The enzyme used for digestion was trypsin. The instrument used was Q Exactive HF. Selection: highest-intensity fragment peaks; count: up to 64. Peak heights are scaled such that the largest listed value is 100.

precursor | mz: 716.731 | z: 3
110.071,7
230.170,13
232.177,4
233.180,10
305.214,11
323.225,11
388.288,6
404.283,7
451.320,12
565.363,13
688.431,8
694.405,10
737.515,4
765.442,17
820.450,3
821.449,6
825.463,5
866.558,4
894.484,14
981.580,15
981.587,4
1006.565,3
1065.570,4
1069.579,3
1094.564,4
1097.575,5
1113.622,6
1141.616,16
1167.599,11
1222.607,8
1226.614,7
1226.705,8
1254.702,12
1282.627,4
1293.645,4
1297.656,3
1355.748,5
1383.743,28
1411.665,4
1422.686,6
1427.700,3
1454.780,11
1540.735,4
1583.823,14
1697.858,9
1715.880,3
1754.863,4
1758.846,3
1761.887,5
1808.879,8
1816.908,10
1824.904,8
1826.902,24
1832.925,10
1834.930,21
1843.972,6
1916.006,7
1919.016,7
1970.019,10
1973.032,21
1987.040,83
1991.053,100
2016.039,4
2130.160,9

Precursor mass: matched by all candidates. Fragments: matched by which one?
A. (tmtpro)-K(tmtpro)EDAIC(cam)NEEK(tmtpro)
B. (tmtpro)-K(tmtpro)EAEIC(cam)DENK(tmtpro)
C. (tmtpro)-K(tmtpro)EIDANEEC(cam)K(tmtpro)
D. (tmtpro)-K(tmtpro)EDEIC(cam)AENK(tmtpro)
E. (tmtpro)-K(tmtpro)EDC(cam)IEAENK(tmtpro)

Chosen: E ((tmtpro)-K(tmtpro)EDC(cam)IEAENK(tmtpro)). A count of matched b and y ions gives 8 for A, 10 for B, 6 for C, 14 for D and 17 for E.

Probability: 99%
Ion assignments:
ion	m/z
y1	451.32
y2	565.36
y3	694.41
y4	765.44
y5	894.48
y7	1167.60
y8	1282.63
y9	1411.67
b1	737.52
b2	866.56
b3	981.59
b4	1141.62
b5	1254.70
b6	1383.74
b7	1454.78
b8	1583.82
b9	1697.86
a4	1113.62
a5	1226.71
a6	1355.75
tag ion	305.21